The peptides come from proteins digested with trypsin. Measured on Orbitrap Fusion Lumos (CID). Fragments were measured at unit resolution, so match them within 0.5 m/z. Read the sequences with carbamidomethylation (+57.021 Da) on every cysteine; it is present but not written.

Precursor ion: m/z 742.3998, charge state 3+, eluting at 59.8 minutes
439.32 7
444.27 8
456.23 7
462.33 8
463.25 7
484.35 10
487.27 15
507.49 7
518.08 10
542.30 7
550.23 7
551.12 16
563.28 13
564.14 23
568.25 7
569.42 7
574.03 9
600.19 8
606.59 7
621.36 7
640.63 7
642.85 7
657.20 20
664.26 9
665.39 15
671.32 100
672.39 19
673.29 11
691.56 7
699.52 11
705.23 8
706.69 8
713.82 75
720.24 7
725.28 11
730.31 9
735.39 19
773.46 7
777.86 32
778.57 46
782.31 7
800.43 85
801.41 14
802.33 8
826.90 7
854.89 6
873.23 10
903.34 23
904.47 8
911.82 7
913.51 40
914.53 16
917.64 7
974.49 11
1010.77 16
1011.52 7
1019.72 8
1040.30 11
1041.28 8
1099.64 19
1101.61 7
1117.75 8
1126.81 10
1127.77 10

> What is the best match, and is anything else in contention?
#1 RIAAGQLGM[Oxidation]VLWLEPSPAGDK | 99%

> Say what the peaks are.
487.27  y5
671.32  y7
800.43  y8
913.51  y9
1099.64  y10
550.23  y10^2
730.31  y13^2
507.49  b10^2
1126.81  b11
564.14  b11^2
657.20  b12^2
713.82  b13^2
777.86  b14^2
1040.30  b20^2
569.42  a6
672.39  y7 isotope
801.41  y8 isotope

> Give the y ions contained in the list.
y5, y7, y8, y9, y10 and y13.

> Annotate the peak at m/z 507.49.
Peak at m/z 507.49, assigned b10^2: the first 10 residues (RIAAGQLGMV), charge 2+.